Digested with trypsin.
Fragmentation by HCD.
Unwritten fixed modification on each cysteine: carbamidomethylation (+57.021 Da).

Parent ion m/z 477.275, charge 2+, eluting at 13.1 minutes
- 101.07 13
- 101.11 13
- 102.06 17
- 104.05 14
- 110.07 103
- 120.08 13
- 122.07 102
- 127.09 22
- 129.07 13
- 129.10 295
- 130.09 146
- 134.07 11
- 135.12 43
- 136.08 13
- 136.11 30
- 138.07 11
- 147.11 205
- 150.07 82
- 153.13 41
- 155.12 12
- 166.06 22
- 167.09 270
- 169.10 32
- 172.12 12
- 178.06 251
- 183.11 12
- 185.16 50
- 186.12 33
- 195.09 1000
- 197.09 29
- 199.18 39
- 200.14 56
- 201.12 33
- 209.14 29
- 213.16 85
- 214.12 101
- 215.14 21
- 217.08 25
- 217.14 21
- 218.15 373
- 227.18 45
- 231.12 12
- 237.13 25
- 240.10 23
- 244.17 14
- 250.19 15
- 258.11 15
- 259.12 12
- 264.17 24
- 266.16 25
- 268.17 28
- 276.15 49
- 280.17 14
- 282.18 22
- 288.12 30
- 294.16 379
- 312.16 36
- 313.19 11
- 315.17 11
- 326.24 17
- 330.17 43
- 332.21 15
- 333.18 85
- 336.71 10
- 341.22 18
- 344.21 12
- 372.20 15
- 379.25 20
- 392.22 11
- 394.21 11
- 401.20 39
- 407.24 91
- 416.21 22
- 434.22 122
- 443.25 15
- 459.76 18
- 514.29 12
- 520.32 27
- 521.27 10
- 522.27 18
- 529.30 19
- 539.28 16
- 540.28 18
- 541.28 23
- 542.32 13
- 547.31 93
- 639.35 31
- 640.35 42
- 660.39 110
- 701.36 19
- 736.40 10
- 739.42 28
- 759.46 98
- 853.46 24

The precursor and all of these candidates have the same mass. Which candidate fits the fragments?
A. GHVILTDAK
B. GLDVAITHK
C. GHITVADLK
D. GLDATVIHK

A (GHVILTDAK). b and y ion matches: 12 for A, 2 for B, 3 for C and 2 for D.

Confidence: 0.99
Fragment ions: 101.11 (imm(K)), 110.07 (imm(H)), 129.10 (y1-H2O), 130.09 (y1-NH3), 147.11 (y1), 167.09 (a2), 185.16 (int. VI-CO), 195.09 (b2), 199.18 (int. IL-CO), 200.14 (y2-H2O), 201.12 (y2-NH3), 209.14 (int. HV-CO), 213.16 (int. VI), 215.14 (int. LT), 217.08 (int. TD), 218.15 (y2), 227.18 (int. IL), 237.13 (int. HV), 266.16 (a3), 276.15 (b3-H2O), 288.12 (int. TDA), 294.16 (b3), 312.16 (int. LTD-H2O), 315.17 (y3-H2O), 326.24 (int. VIL), 330.17 (int. LTD), 333.18 (y3), 379.25 (a4), 401.20 (int. LTDA), 407.24 (b4), 416.21 (y4-H2O), 434.22 (y4), 443.25 (int. ILTD), 520.32 (b5), 529.30 (y5-H2O), 547.31 (y5), 660.39 (y6), 736.40 (b7), 759.46 (y7)